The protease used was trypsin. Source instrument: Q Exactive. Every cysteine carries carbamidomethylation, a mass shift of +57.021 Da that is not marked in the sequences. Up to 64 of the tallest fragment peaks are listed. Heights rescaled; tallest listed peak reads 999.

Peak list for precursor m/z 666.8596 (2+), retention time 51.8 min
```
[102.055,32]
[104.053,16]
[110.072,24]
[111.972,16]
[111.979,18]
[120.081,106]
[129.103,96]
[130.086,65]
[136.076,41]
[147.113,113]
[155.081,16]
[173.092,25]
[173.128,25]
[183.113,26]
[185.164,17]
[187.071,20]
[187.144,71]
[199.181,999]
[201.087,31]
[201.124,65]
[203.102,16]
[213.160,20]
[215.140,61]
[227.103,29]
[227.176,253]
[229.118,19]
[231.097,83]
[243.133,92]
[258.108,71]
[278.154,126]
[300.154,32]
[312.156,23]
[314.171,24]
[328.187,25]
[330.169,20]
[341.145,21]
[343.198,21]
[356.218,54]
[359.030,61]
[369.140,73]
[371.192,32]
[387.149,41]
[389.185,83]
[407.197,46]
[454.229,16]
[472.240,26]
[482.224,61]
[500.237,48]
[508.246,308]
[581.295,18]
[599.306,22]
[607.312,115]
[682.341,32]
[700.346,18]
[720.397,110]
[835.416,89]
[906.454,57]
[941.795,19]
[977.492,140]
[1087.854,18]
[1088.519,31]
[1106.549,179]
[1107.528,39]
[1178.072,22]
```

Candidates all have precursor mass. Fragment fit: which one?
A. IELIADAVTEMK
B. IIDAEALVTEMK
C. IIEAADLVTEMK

Select C (IIEAADLVTEMK). Matching b and y ions: 8 for A, 8 for B and 12 for C.

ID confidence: almost certain, 99%
Assignments:
102.06: imm E
104.05: imm M
129.10: y1-H2O
130.09: y1-NH3
147.11: y1
173.09: internal EA-CO
173.13: internal VT-CO
183.11: internal VT-H2O
185.16: internal LV-CO
187.07: internal AD
199.18: a2
201.09: internal EA
201.12: internal VT
203.10: internal TE-CO
213.16: internal LV
215.14: internal IE-CO
227.18: b2
229.12: internal DL
231.10: internal TE
243.13: internal IE
258.11: internal AAD
278.15: y2
300.15: internal ADL
312.16: internal VTE-H2O
314.17: internal IEA
328.19: internal DLV
330.17: internal VTE
356.22: b3
371.19: internal AADL
387.15: internal EAAD
389.19: y3-H2O
407.20: y3
508.25: y4
607.31: y5
720.40: y6
835.42: y7
906.45: y8
977.49: y9
1088.52: y10-H2O
1106.55: y10